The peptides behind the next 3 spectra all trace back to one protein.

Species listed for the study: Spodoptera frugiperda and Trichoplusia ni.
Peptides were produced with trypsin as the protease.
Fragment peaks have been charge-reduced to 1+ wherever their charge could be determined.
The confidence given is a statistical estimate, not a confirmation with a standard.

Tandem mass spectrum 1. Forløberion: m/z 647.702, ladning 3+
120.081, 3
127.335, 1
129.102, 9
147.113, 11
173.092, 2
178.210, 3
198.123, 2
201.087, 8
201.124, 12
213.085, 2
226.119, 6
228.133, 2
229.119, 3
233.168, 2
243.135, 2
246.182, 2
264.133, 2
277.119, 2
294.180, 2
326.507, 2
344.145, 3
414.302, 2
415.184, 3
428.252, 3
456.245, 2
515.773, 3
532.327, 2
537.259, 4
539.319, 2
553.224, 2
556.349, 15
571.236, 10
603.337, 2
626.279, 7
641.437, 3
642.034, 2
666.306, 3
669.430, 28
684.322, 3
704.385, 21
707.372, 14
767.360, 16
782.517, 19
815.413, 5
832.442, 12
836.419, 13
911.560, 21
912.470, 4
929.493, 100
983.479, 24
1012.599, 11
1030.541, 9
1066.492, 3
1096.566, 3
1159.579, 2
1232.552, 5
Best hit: KLSNLLLETPQTEDLVK
P(correct): 99%
Alternative assignments: none in contention
What each peak is:
120.081, 3 unassigned
127.335, 1 unassigned
129.102, 9 y1-H2O
147.113, 11 y1
173.092, 2 unassigned
178.210, 3 unassigned
198.123, 2 int(PQ-CO)
201.087, 8 unassigned
201.124, 12 int(LS)
213.085, 2 unassigned
226.119, 6 int(PQ)
228.133, 2 int(NL)
229.119, 3 int(DL)
233.168, 2 unassigned
243.135, 2 int(LE)
246.182, 2 y2
264.133, 2 unassigned
277.119, 2 unassigned
294.180, 2 unassigned
326.507, 2 unassigned
344.145, 3 unassigned
414.302, 2 unassigned
415.184, 3 unassigned
428.252, 3 int(LSNL)
456.245, 2 y8-H2O^2
515.773, 3 y9^2
532.327, 2 unassigned
537.259, 4 unassigned
539.319, 2 b5-NH3
553.224, 2 unassigned
556.349, 15 b5
571.236, 10 int(PQTED)
603.337, 2 y5
626.279, 7 unassigned
641.437, 3 a6
642.034, 2 precursor-NH3^3
666.306, 3 unassigned
669.430, 28 b6
684.322, 3 int(PQTEDL)
704.385, 21 y6
707.372, 14 unassigned
767.360, 16 unassigned
782.517, 19 b7
815.413, 5 y7-NH3
832.442, 12 y7
836.419, 13 unassigned
911.560, 21 b8
912.470, 4 y8-NH3
929.493, 100 y8
983.479, 24 unassigned
1012.599, 11 b9
1030.541, 9 y9
1066.492, 3 unassigned
1096.566, 3 unassigned
1159.579, 2 y10
1232.552, 5 unassigned

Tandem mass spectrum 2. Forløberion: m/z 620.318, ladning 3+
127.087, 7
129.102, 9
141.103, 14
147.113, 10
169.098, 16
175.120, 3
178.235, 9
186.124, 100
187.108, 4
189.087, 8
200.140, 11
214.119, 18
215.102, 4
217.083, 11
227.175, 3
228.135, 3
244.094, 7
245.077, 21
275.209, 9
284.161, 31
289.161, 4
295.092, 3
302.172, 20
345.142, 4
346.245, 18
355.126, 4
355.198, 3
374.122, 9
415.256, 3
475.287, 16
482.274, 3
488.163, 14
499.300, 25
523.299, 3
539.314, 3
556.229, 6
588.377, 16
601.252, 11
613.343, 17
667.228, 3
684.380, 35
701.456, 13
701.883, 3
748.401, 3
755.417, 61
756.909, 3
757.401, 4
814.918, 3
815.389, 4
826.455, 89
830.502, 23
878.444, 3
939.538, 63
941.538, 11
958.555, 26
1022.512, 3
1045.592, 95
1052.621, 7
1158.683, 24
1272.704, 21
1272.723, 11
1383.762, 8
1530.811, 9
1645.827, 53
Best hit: NVDEENLSQELLEAKK
P(correct): 99%
Alternative assignments: none in contention
What each peak is:
127.087, 7 unassigned
129.102, 9 y1-H2O
141.103, 14 unassigned
147.113, 10 y1
169.098, 16 unassigned
175.120, 3 unassigned
178.235, 9 unassigned
186.124, 100 a2
187.108, 4 int(VD-CO)
189.087, 8 unassigned
200.140, 11 int(AK)
214.119, 18 b2
215.102, 4 int(VD)
217.083, 11 int(DE-CO)
227.175, 3 int(LL)
228.135, 3 int(NL)
244.094, 7 int(EN)
245.077, 21 int(DE)
275.209, 9 y2
284.161, 31 unassigned
289.161, 4 unassigned
295.092, 3 unassigned
302.172, 20 unassigned
345.142, 4 int(SQE)
346.245, 18 y3
355.126, 4 unassigned
355.198, 3 unassigned
374.122, 9 int(DEE)
415.256, 3 unassigned
475.287, 16 y4
482.274, 3 unassigned
488.163, 14 int(DEEN)
499.300, 25 unassigned
523.299, 3 y9^2
539.314, 3 unassigned
556.229, 6 unassigned
588.377, 16 y5
601.252, 11 unassigned
613.343, 17 unassigned
667.228, 3 unassigned
684.380, 35 unassigned
701.456, 13 y6
701.883, 3 unassigned
748.401, 3 unassigned
755.417, 61 unassigned
756.909, 3 y13-H2O^2
757.401, 4 y13-NH3^2
814.918, 3 y14-NH3^2
815.389, 4 unassigned
826.455, 89 unassigned
830.502, 23 y7
878.444, 3 unassigned
939.538, 63 unassigned
941.538, 11 y8-NH3
958.555, 26 y8
1022.512, 3 unassigned
1045.592, 95 y9
1052.621, 7 unassigned
1158.683, 24 y10
1272.704, 21 unassigned
1272.723, 11 y11
1383.762, 8 y12-H2O
1530.811, 9 y13
1645.827, 53 y14

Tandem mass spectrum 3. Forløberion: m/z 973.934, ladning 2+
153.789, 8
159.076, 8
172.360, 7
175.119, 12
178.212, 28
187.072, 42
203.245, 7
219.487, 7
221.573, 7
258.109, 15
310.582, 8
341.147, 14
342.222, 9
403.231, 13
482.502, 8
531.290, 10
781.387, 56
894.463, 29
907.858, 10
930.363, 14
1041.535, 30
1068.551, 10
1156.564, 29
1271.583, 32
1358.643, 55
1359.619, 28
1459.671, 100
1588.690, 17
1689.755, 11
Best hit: DAATETSDDFLSYQVER
P(correct): 99%
Alternative assignments: none in contention
What each peak is:
153.789, 8 unassigned
159.076, 8 a2
172.360, 7 unassigned
175.119, 12 y1
178.212, 28 unassigned
187.072, 42 b2
203.245, 7 unassigned
219.487, 7 unassigned
221.573, 7 unassigned
258.109, 15 b3
310.582, 8 unassigned
341.147, 14 b4-H2O
342.222, 9 unassigned
403.231, 13 y3
482.502, 8 unassigned
531.290, 10 y4
781.387, 56 y6
894.463, 29 y7
907.858, 10 unassigned
930.363, 14 unassigned
1041.535, 30 y8
1068.551, 10 unassigned
1156.564, 29 y9
1271.583, 32 y10
1358.643, 55 unassigned
1359.619, 28 unassigned
1459.671, 100 y12
1588.690, 17 unassigned
1689.755, 11 y14

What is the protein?
Centromere-associated protein E-like isoform X1 (LOC113507252, A0A7E5X0I2, Trichoplusia ni).